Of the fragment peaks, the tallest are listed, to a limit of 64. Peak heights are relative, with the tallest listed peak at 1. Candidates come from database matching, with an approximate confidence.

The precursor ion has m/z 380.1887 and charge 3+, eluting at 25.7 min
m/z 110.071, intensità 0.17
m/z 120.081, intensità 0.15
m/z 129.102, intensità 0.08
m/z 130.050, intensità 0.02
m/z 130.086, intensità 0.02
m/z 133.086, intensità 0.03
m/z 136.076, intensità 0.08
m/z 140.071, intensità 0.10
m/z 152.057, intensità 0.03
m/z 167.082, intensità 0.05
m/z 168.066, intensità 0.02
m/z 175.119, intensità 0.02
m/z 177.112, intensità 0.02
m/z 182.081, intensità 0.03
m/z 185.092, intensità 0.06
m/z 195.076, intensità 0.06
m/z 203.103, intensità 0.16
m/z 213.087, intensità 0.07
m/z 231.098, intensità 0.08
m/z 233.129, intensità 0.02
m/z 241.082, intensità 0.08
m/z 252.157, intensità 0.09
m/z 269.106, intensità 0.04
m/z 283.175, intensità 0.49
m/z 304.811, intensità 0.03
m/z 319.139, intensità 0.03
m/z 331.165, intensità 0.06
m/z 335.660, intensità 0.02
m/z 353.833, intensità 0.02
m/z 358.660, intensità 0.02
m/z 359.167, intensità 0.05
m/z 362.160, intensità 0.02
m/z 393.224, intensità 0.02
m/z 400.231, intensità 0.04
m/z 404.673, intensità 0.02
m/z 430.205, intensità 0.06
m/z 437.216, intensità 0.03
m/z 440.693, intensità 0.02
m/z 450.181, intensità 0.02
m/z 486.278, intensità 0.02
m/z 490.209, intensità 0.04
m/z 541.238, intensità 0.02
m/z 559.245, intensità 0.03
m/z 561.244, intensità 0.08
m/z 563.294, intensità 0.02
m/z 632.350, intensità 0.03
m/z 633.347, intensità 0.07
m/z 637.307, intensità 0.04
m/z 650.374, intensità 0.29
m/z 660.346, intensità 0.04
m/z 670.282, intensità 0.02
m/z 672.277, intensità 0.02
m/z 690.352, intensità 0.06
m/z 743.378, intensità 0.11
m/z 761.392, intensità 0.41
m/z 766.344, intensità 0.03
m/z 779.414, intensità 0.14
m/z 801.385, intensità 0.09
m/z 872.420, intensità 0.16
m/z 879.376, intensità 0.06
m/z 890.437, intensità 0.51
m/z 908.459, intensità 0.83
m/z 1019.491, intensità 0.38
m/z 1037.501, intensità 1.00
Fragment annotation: y3 +RAF 393.224 | y5 +TR 650.374 | y6 +E 779.414 | y7 +E 908.459 | y8 +E 1037.501 | b2 +TE 231.098 | y5-17 633.347 | y8-18 1019.491 | b2-18 213.087 | a2 203.103 | immonium F 120.081
Leading candidate: TEEETRRAF
Posterior probability: 98%
Monoisotopic mass: 1137.5415 Da; Mass error: +2.5 ppm; Bond coverage: 5 of 8; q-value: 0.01; Precursor neutral mass: 1137.544 Da; Residues whose order the peaks leave open: T5-R6, R7-F9

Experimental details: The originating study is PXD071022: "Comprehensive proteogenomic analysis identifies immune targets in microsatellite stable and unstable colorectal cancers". Origin (species): Homo sapiens. Sample conditions: material: primary tumor tissue (sigmoid colon); clinical group: colon adenocarcinoma; extract: HLA class I peptides (W6/32 immunoprecipitation). These peptides were analyzed without prior protease digestion. The mass spectrometer was Orbitrap Ascend.